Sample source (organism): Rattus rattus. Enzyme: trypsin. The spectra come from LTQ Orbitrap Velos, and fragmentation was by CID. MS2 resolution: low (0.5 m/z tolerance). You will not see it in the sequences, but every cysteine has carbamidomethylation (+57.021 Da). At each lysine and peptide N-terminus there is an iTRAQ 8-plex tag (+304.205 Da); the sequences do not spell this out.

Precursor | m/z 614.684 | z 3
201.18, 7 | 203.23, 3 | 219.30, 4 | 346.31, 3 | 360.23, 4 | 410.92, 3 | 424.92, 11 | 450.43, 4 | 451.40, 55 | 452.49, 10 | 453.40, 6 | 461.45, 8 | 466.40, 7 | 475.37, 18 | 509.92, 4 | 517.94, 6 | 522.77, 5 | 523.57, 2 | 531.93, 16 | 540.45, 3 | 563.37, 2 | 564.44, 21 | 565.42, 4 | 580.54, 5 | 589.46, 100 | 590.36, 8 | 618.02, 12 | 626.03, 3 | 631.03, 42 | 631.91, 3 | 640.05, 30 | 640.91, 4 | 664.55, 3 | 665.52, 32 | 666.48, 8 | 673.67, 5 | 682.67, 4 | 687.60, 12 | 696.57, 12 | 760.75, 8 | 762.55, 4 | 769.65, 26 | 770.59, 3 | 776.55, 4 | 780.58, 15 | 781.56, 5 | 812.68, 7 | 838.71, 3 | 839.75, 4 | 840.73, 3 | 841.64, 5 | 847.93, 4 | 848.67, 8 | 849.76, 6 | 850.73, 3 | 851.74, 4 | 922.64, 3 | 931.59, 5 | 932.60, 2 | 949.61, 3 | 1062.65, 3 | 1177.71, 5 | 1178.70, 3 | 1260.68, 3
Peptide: REEETLDTIK
Confidence: confident, 99%
Share of listed intensity explained: 73%; Backbone bonds with an ion: 8 of 9; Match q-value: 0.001; Measured neutral mass: 1841.030 Da; Order taken from the database: none
Ion assignments:
201.18, 7 "?" | 203.23, 3 "?" | 219.30, 4 "?" | 346.31, 3 "?" | 360.23, 4 "b3++" | 410.92, 3 "?" | 424.92, 11 "b4++" | 450.43, 4 "?" | 451.40, 55 "y1" | 452.49, 10 "y1 iso1" | 453.40, 6 "?" | 461.45, 8 "b1" | 466.40, 7 "?" | 475.37, 18 "b5++" | 509.92, 4 "?" | 517.94, 6 "?" | 522.77, 5 "?" | 523.57, 2 "?" | 531.93, 16 "b6++" | 540.45, 3 "?" | 563.37, 2 "?" | 564.44, 21 "y2" | 565.42, 4 "y2 iso1" | 580.54, 5 "?" | 589.46, 100 "b7++" | 590.36, 8 "?" | 618.02, 12 "y8-H2O++" | 626.03, 3 "?" | 631.03, 42 "b8-H2O++" | 631.91, 3 "?" | 640.05, 30 "b8++" | 640.91, 4 "?" | 664.55, 3 "?" | 665.52, 32 "y3" | 666.48, 8 "y3 iso1" | 673.67, 5 "?" | 682.67, 4 "?" | 687.60, 12 "b9-H2O++" | 696.57, 12 "b9++" | 760.75, 8 "?" | 762.55, 4 "y4-H2O" | 769.65, 26 "?" | 770.59, 3 "?" | 776.55, 4 "?" | 780.58, 15 "y4" | 781.56, 5 "y4 iso1" | 812.68, 7 "?" | 838.71, 3 "?" | 839.75, 4 "?" | 840.73, 3 "?" | 841.64, 5 "?" | 847.93, 4 "?" | 848.67, 8 "b4" | 849.76, 6 "b4 iso1" | 850.73, 3 "?" | 851.74, 4 "?" | 922.64, 3 "?" | 931.59, 5 "b5-H2O" | 932.60, 2 "b5-H2O iso1" | 949.61, 3 "b5" | 1062.65, 3 "b6" | 1177.71, 5 "b7" | 1178.70, 3 "b7 iso1" | 1260.68, 3 "b8-H2O"